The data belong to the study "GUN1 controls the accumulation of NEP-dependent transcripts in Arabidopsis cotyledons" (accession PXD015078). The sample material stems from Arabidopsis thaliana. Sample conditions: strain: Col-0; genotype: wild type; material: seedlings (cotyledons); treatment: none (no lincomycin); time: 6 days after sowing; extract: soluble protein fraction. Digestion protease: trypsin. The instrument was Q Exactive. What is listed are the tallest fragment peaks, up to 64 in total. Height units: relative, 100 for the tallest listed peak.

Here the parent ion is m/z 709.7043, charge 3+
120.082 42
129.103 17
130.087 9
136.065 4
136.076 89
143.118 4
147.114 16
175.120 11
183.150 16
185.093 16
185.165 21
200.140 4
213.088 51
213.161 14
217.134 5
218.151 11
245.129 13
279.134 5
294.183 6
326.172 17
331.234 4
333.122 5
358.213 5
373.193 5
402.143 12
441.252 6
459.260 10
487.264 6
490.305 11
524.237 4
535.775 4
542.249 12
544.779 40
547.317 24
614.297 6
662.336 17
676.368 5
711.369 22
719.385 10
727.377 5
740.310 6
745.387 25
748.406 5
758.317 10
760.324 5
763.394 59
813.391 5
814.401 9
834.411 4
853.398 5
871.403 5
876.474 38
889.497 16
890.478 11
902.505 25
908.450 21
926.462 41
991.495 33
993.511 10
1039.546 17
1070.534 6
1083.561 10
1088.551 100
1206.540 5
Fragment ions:
1088.551 → y10
136.076 → immonium Y
763.394 → b6
213.088 → internal PD
120.082 → immonium F
926.462 → b7
544.779 → y10 2+
876.474 → y8
991.495 → y9
745.387 → b6-H2O
547.317 → y5
908.450 → b7-H2O
1039.546 → b8
129.103 → y1-H2O
662.336 → y6
326.172 → internal LPD
147.114 → y1
185.093 → internal PD-CO
542.249 → internal PDLTD
218.151 → y2
130.087 → y1-NH3
1070.534 → y10-H2O
676.368 → b5
373.193 → b6-H2O 2+
200.140 → y2-H2O
535.775 → y10-H2O 2+
331.234 → y3
834.411 → b14 2+
Proposed peptide: K[Carbamidomethyl]FETLSYLPDLTDSELAK
Chance of being right: 0.45
Not ruled out: KFE[Carbamidomethyl]TLSYLPDLTDSELAK (0.25); [Carbamidomethyl]-KFETLSYLPDLTDSELAK (0.05)